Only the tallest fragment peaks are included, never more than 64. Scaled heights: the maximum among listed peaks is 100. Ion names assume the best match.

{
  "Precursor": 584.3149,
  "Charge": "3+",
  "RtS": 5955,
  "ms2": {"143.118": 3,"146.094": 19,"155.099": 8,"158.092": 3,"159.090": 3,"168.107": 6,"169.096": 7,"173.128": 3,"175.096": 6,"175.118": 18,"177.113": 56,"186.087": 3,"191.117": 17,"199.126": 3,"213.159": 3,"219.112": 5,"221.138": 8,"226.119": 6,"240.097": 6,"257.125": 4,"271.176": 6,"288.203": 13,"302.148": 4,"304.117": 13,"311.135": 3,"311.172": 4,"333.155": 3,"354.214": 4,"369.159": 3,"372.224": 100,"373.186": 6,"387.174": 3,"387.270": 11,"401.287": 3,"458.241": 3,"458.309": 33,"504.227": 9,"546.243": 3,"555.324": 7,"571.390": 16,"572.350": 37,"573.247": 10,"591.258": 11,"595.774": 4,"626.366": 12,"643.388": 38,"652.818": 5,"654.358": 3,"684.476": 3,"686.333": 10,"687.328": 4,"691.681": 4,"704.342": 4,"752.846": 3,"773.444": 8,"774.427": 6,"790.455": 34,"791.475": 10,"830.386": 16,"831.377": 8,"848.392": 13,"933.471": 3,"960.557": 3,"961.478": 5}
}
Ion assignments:
m/z 158.092: y1-NH3
m/z 169.096: int PA
m/z 175.118: y1
m/z 186.087: int AN
m/z 191.117: int FA-CO
m/z 213.159: int VL
m/z 219.112: int FA
m/z 257.125: int ANA
m/z 271.176: y2-NH3
m/z 288.203: y2
m/z 302.148: b2
m/z 333.155: int FAN
m/z 373.186: b3
m/z 387.270: y3
m/z 458.309: y4
m/z 504.227: b4
m/z 555.324: y5-NH3
m/z 572.350: y5
m/z 573.247: b5-H2O
m/z 591.258: b5
m/z 626.366: y6-NH3
m/z 643.388: y6
m/z 686.333: b6-H2O
m/z 704.342: b6
m/z 790.455: y7
m/z 830.386: b8-H2O
m/z 848.392: b8
m/z 960.557: y9
m/z 961.478: b9
Best match: (+57.02)-FPAMSLSGLFANAVLR [75%]; else something unlisted [25%]

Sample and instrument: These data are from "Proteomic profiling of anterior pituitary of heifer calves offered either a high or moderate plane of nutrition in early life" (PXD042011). Species: Bos taurus. Conditions of this sample: material: anterior pituitary; treatment: high plane of nutrition; time: 21 weeks of age. Peptides were generated by digestion with trypsin. Fragmentation: HCD; instrument: Q Exactive HF.